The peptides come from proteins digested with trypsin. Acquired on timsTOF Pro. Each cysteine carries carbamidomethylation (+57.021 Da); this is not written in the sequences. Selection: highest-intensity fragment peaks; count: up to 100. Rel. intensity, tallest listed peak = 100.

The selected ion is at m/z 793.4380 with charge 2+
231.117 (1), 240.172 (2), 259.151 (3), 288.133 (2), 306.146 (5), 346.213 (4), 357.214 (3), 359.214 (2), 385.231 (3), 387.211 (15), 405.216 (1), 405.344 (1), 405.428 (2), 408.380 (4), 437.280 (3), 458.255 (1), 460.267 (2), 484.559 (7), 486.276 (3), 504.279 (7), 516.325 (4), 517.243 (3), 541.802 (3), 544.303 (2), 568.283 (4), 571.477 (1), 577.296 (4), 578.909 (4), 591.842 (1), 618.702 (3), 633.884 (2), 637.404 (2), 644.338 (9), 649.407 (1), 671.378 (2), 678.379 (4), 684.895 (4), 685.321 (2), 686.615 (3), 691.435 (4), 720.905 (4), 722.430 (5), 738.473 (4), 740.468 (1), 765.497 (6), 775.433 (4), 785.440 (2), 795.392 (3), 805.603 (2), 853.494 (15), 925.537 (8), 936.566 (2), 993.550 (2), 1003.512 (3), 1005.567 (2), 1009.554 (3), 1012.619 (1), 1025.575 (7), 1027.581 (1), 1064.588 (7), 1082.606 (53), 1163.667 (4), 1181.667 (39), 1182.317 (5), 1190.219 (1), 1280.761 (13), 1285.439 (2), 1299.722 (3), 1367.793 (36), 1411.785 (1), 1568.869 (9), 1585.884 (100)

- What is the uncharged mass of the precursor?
  The value is 1584.861 Da, the product of (m/z − 1.00728) and 2.

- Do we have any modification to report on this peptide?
  Nope.

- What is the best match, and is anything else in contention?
  #1 FASVVGTADSIHLLR | 0.99

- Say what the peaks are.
  - 1585.884: p+
- 1082.606: y10+
- 1181.667: y11+
- 853.494: y7+
- 644.338: b7-H2O+
- 1025.575: y9+
- 504.279: b5+
- 1064.588: y10-H2O+
- 306.146: b3+
- 1163.667: y11-H2O+
- 738.473: y6+
- 357.214: internal ASVV
- 541.802: y10++
- 486.276: b5-H2O+
- 288.133: b3-H2O+
- 1411.785: b14+
- 405.216: b4+

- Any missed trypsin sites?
  No, none.

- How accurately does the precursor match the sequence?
  The theoretical m/z is 793.4385, which gives an error of -0.6 ppm.